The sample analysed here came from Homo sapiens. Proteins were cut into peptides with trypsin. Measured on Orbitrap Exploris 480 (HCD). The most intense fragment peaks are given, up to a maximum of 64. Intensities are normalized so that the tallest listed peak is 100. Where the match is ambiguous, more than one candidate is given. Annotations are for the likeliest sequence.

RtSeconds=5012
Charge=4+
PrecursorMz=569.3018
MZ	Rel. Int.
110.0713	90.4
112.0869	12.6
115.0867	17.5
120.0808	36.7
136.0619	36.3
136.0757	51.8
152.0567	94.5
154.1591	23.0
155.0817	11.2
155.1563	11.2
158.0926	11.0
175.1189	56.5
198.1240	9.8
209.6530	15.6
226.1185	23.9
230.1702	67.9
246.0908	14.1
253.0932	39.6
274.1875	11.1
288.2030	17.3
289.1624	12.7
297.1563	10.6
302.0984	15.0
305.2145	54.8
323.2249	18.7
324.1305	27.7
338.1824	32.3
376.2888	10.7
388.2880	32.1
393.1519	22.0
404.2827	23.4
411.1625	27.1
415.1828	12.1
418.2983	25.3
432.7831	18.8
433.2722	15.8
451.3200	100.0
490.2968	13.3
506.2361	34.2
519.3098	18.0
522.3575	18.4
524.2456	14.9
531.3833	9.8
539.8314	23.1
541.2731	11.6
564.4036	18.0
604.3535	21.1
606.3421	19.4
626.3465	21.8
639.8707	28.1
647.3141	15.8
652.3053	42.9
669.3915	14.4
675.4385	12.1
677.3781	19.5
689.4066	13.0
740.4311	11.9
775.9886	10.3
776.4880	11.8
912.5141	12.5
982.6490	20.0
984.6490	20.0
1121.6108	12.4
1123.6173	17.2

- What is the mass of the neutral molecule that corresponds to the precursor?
  Computed: 2273.178 Da. Method: (m/z − 1.00728) × 4.

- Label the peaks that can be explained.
  175.12 is y1; 432.78 is y5++; 490.30 is y6++; 539.83 is y7++; 604.35 is y8++; 639.87 is y9++; 689.41 is y10++; 253.09 is b2; 324.13 is b3; 411.16 is b4; 524.25 is b5; 652.31 is b6; 158.09 is y1-NH3; 393.15 is b4-H2O; 506.24 is b5-H2O; 415.18 is int(AEVD); 110.07 is Imm-H; 112.09 is Imm-R-NH3; 305.21 is whole tag

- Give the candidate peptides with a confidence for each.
  1. DHASIQMNVAEVDK(+304.21)VTGR (secure, 99%)

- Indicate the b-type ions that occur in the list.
  b2, b3, b4, b5 and b6.